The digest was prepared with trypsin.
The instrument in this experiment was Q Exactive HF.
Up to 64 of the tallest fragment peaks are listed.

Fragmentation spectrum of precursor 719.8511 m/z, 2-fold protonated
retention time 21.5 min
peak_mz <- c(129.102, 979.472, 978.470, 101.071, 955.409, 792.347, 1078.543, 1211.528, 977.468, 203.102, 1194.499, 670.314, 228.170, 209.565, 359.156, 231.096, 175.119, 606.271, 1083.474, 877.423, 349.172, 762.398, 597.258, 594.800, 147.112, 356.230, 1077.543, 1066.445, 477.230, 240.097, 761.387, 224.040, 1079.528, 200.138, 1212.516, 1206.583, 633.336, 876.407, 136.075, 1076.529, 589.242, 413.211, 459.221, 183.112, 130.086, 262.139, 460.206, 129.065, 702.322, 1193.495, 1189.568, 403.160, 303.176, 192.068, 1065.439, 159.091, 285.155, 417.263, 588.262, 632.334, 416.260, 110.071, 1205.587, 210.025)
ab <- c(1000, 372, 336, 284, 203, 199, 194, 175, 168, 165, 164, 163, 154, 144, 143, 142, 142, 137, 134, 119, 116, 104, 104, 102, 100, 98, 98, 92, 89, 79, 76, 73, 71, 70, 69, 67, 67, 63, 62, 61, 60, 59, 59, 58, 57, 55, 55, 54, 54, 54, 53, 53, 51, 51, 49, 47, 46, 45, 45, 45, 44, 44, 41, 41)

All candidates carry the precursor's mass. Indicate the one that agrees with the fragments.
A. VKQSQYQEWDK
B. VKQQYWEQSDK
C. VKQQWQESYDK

The peptide is VKQQYWEQSDK (B).

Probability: 0.99
Assignments:
mz,ion
129.102,y1-H2O
101.071,Q immonium
955.409,y7
792.347,y6
1211.528,y9
1194.499,y9-NH3
670.314,y10++
228.170,b2
606.271,y5
1083.474,y8
349.172,y3
597.258,y9-H2O++
147.112,y1
356.230,b3
1066.445,y8-NH3
477.230,y4
136.075,Y immonium
589.242,y5-NH3
459.221,y4-H2O
130.086,y1-NH3
262.139,y2
460.206,y4-NH3
159.091,W immonium
588.262,y5-H2O